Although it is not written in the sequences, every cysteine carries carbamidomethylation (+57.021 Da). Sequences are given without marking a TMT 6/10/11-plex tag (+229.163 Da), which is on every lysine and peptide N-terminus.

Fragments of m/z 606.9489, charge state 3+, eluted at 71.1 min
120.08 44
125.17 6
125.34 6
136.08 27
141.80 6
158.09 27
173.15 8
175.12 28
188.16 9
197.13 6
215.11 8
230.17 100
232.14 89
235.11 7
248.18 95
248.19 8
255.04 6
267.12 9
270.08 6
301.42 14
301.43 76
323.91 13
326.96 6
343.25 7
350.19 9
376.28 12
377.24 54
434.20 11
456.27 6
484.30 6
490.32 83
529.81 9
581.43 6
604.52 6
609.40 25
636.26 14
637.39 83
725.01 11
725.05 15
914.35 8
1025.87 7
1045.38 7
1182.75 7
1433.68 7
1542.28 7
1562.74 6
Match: FLFHMYDSDSDGR (0.99)
Molecular formula: C78[13C]4H116N19[15N]O25S
Calculated mass: 1817.8246 Da
Share of listed intensity explained: 60%
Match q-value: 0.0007
Organism: Mus musculus
Residues whose order the peaks leave open: Y6-D7, S8-D9, S10-D11
Ion assignments:
230.17 → cleaved tag
232.14 → y2
637.39 → b3
490.32 → b2
377.24 → b1
120.08 → Imm-F
175.12 → y1
158.09 → y1-17
136.08 → Imm-Y
609.40 → a3
636.26 → y6
434.20 → y4
215.11 → y2-17
914.35 → y8
1045.38 → y9

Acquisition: Taxon: Mus musculus. The sample: run type: fraction series; material: hippocampus; time: 12 months of age; extract: RIPA-insoluble fraction (8 M urea, 2% SDS); tmt mix: wild type and N40K transgenic; fraction: 30. Proteins were proteolysed with trypsin. How were the spectra acquired? On Q Exactive HF, using HCD.